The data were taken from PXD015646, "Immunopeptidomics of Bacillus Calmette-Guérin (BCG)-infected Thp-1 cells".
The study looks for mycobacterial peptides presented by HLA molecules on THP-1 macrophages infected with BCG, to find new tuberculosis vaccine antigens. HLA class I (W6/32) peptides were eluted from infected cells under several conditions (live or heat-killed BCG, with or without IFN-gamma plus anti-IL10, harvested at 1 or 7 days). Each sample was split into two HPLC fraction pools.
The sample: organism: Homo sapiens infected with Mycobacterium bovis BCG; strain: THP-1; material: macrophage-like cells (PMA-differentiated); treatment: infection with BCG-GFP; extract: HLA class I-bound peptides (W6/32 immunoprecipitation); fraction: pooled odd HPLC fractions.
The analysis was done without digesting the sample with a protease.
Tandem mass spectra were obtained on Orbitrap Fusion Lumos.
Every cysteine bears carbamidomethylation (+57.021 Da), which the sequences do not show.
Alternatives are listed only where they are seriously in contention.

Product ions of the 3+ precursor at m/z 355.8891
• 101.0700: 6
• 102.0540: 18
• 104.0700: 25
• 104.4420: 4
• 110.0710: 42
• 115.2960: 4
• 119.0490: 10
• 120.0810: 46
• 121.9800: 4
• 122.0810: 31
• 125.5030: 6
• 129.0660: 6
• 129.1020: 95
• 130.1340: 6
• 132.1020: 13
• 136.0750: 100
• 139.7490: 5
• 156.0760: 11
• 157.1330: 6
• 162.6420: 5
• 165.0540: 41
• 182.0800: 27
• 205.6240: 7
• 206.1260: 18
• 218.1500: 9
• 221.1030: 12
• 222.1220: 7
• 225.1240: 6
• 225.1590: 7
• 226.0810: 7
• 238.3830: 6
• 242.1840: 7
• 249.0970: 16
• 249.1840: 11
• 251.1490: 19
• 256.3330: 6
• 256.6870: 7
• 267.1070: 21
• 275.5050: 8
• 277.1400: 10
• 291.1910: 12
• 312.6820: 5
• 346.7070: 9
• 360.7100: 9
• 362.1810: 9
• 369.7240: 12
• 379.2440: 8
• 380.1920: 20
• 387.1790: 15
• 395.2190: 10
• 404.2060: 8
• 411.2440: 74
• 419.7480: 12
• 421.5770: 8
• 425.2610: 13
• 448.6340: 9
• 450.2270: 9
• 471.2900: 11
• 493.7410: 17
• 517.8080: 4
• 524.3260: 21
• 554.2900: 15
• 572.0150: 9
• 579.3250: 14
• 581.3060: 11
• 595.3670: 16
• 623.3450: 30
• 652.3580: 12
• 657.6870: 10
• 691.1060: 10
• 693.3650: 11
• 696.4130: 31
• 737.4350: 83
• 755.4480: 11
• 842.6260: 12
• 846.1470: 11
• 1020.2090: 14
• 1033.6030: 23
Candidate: KLQTAIHRV (confident)
Modified residues: none
Molecular formula: C47H84N16O12
Precursor error: +0.0 ppm
Matched intensity: 18%
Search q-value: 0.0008
Protein match: Ribosome-releasing factor 2, mitochondrial (GFM2, Q969S9)
Protein positions: 310-318
Neutral mass: 1064.645 Da
Peak identities: 411.2440 (y3), 206.1260 (y3++), 524.3260 (y4), 595.3670 (y5), 696.4130 (y6), 242.1840 (b2), 471.2900 (b4), 225.1590 (b2-NH3), 101.0700 (Q immonium), 110.0710 (H immonium)